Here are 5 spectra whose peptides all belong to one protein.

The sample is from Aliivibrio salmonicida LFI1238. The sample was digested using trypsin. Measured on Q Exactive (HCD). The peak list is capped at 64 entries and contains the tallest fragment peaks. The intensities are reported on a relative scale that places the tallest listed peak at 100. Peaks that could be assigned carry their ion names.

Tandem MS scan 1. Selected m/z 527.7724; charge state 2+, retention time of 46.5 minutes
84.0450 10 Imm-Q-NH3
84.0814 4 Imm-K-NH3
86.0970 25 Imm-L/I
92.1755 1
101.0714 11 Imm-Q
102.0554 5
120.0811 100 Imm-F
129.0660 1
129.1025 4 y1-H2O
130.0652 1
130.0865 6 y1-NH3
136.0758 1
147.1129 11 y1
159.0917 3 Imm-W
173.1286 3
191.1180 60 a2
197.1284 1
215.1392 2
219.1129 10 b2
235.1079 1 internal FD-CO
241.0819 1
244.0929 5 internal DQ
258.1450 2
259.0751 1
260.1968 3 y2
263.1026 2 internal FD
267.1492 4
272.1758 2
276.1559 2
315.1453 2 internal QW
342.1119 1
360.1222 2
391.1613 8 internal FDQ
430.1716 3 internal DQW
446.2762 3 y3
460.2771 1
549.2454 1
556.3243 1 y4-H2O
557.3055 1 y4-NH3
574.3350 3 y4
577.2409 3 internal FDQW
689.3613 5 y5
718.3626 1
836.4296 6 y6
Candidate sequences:
1. AFFDQWIK, 0.99

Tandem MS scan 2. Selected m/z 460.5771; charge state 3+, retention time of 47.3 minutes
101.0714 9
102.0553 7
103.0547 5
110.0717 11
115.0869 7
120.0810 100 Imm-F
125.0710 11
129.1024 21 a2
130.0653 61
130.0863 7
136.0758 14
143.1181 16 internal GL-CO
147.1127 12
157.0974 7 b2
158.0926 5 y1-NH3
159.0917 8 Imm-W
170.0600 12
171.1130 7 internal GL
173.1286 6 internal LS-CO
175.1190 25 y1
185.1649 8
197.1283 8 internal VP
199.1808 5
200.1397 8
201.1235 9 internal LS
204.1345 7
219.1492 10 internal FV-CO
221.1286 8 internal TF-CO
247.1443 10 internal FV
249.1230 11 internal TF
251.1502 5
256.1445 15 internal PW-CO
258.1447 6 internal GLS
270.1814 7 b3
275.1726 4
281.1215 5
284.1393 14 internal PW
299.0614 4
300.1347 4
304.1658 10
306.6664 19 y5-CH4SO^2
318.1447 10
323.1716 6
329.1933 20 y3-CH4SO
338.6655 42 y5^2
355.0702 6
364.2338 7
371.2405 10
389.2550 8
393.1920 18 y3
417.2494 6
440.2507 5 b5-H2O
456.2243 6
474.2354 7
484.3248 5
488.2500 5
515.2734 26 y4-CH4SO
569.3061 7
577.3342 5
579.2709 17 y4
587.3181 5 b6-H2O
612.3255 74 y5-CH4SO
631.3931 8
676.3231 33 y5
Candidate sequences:
1. VGLSTFVPWAM[Oxidation]R, 0.99

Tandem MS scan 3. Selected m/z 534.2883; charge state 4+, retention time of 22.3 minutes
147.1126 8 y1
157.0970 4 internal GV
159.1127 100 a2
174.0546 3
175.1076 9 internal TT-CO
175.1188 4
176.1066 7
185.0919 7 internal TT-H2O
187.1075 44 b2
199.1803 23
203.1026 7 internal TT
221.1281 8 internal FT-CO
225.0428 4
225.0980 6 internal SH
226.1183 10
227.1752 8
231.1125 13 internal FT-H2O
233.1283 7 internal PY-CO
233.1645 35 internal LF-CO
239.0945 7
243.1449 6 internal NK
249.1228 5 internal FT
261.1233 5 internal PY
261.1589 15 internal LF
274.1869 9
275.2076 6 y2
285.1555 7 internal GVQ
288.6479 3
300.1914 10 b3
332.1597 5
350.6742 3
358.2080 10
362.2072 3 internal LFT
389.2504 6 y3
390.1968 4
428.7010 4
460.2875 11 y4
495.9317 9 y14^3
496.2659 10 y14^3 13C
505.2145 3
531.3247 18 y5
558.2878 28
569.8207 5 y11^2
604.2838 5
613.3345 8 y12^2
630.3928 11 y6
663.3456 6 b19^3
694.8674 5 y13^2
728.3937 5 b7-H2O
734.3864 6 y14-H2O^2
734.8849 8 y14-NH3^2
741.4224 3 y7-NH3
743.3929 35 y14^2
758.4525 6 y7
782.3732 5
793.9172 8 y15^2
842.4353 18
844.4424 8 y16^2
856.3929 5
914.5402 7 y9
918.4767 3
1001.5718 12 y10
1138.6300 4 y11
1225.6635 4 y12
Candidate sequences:
1. SVLFTTPYSHSGVQVAANKK, 0.99

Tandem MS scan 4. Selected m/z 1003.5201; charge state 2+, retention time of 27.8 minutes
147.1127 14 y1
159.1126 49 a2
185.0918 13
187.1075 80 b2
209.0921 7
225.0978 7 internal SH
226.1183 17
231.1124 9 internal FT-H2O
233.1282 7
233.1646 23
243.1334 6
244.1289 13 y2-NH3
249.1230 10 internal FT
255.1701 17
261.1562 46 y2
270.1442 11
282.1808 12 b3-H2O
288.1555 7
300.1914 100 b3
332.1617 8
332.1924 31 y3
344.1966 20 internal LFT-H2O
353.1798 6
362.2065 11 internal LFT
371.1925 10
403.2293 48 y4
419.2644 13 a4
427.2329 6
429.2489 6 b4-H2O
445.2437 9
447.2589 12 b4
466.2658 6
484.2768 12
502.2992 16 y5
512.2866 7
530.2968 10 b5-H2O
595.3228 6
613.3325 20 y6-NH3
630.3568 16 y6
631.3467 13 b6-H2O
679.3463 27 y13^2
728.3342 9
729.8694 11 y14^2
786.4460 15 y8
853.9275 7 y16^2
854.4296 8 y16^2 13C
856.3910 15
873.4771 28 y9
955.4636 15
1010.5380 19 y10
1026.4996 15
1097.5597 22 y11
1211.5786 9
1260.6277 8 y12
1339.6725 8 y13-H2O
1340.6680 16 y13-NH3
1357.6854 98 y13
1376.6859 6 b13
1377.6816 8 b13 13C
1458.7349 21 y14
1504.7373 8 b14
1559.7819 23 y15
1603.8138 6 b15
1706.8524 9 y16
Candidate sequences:
1. SVLFTTPYSHSGVQVAANK, 0.99

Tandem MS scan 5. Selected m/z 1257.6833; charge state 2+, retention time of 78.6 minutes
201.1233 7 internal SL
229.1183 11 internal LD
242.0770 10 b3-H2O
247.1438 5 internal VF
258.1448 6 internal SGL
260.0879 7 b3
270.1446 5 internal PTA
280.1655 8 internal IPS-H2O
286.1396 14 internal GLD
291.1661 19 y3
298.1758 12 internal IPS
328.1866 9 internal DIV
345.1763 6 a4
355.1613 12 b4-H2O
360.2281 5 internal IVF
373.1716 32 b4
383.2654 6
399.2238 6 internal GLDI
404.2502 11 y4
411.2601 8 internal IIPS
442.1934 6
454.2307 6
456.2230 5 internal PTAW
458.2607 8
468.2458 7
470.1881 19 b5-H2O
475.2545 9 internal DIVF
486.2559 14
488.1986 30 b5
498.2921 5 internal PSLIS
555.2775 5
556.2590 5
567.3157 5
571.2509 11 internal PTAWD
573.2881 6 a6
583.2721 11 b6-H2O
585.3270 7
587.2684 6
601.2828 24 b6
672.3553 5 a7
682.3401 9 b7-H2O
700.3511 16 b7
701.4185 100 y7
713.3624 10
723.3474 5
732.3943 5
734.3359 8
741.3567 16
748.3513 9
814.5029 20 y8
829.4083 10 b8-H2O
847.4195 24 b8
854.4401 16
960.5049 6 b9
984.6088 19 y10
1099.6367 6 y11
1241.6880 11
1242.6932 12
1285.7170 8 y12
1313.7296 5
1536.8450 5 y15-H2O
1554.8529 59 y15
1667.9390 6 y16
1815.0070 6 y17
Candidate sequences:
1. DSGLDIVFIPTAWDGIIPSLISGK, 0.99

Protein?
Bacterial extracellular solute-binding protein (VSAL_II0445, B6ER69).

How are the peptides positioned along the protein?
VGLSTFVPWAMR (39-50), DSGLDIVFIPTAWDGIIPSLISGK (70-93), SVLFTTPYSHSGVQVAANK (110-128), SVLFTTPYSHSGVQVAANKK (110-129), AFFDQWIK (232-239).

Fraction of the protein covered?
Residue count: 64 covered of 266 total (24%).